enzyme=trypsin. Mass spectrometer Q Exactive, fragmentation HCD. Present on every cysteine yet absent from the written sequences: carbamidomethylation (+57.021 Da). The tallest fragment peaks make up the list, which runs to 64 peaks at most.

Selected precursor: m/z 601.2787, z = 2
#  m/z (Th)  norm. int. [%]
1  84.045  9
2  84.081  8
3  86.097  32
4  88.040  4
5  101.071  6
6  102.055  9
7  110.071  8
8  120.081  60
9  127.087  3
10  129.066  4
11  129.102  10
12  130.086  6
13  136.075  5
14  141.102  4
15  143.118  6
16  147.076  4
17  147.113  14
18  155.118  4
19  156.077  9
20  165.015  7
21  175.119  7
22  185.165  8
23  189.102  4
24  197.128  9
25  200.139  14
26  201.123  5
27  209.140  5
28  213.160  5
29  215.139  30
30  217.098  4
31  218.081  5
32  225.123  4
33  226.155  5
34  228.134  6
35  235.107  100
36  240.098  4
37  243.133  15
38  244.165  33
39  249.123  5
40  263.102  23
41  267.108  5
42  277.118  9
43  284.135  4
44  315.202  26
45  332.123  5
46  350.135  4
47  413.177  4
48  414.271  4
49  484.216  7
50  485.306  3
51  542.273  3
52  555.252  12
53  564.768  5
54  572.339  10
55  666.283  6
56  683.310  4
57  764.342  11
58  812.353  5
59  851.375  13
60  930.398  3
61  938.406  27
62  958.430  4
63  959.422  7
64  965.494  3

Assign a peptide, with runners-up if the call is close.
- ELFEQAAEQH [0.99]

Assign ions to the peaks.
120.08 immonium F
86.10 immonium L/I
215.14 a2
243.13 b2
555.25 y5
102.06 a1
156.08 y1
84.05 immonium E-H2O
110.07 immonium H
959.42 y8
484.22 y4
666.28 y6-NH3
101.07 immonium Q
812.35 y7
267.11 y2-NH3
225.12 b2-H2O
284.14 y2
413.18 y3
683.31 y6

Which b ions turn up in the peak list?
b2.

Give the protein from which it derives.
Calcium homeostasis modulator protein 4 (CALHM4, Q5JW98), residues 230 to 239.